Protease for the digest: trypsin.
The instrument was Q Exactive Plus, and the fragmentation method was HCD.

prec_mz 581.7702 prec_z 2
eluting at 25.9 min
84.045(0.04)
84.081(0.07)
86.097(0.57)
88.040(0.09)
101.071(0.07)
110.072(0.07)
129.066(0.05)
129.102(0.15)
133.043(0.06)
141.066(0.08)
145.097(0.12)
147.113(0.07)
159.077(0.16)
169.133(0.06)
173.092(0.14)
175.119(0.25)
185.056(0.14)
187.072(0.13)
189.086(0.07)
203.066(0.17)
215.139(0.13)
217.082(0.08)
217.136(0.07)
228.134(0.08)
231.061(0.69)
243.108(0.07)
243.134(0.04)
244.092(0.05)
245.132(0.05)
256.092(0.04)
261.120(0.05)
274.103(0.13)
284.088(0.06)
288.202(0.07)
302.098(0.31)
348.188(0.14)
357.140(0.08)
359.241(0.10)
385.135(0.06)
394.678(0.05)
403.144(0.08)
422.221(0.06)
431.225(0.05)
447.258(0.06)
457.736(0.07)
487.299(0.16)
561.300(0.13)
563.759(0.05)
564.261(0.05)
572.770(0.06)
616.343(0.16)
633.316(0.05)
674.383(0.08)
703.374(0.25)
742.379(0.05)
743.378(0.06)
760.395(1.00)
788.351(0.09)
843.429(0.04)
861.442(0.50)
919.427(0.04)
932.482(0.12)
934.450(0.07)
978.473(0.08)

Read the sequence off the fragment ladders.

Precursor record: m/z 581.7702 | charge 2+ | neutral mass 1161.526 Da.

y ladder from the C-terminus, baseline water + proton = 19.018:
y1 175.119: +156.101 = R
y2 288.202: +113.083 = L/I
y3 359.241: +71.039 = A
y4 487.299: +128.058 = Q
y5 616.343: +129.044 = E
y6 703.374: +87.031 = S
y7 760.395: +57.021 = G
y8 861.442: +101.047 = T
y9 932.482: +71.040 = A
Interval from the last y ion to the full peptide (MH+): 230.05 = perhaps D + D

b ladder, starting at 1.007 for a proton, read from the N-terminus:
b2 231.061: +230.054 = perhaps D + D
b3 302.098: +71.037 = A
b4 403.144: +101.046 = T

From these steps alone: {230.054}ATGSEQALR. Each L may be isoleucine.

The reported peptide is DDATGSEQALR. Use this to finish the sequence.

- DD: calculated 230.054, observed 230.054
Whole peptide: calculated 1161.526 Da, measured 1161.526.

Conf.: 0.99
Assigned peaks:
  175.119 y1
  288.202 y2
  359.241 y3
  487.299 y4
  616.343 y5
  703.374 y6
  760.395 y7
  861.442 y8
  431.225 y8^2
  932.482 y9
  231.061 b2
  302.098 b3
  403.144 b4
  742.379 y7-18
  843.429 y8-18
  422.221 y8-18^2
  457.736 y9-18^2
  284.088 b3-18
  385.135 b4-18
  88.040 a1
  203.066 a2
  274.103 a3
  572.770 prec-18^2
  141.066 int TG-18
  145.097 int AT-28
  159.077 int TG
  173.092 int AT
  189.086 int SE-28
  217.082 int SE
  84.045 imm. E-18
  86.097 imm. L/I
  101.071 imm. Q
Likely interfering peptide: ADGC(+57.02)SLNVGGSK (2+), giving y1 147.113, b2 187.072, b3 244.092, y4 348.188, y5 447.258, y6 561.300, y7 674.383, y10 978.473